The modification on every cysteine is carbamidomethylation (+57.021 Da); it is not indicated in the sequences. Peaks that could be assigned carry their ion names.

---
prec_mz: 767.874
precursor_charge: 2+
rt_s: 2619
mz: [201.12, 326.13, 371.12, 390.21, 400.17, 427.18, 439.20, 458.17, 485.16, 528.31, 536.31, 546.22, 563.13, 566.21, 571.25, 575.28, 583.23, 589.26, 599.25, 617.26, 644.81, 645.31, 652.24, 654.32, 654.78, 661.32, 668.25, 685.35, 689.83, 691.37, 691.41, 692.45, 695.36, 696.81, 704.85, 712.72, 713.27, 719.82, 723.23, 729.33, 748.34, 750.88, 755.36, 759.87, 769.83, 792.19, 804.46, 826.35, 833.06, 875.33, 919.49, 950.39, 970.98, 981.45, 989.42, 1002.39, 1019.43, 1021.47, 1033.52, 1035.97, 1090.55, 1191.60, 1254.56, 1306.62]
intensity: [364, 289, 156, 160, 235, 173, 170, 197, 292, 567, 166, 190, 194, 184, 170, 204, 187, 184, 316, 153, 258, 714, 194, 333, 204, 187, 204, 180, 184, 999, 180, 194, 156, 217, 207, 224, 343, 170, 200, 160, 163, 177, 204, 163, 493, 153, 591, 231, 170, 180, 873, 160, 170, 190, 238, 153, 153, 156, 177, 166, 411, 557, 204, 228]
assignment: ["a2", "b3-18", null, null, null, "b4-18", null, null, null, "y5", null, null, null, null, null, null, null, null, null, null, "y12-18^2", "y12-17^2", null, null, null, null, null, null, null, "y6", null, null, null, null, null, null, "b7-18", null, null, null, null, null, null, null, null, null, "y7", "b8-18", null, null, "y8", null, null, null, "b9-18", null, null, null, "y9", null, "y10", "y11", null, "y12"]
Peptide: EVDTGNDIYGNPIK (near certain, 99%)
Elemental formula: C66H103N17O25; Monoisotopic mass: 1533.7311 Da; Bond coverage: 8 of 13; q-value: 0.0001; Source protein: Metalloproteinase inhibitor 2 (GSONMT00070127001, A0A060WA03); Observed mass: 1533.733 Da; Order taken from the database: E1-V2, G10-K14

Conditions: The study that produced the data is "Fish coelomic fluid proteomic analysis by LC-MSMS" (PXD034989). The digesting enzyme was trypsin. Mass spectrometer: timsTOF Pro.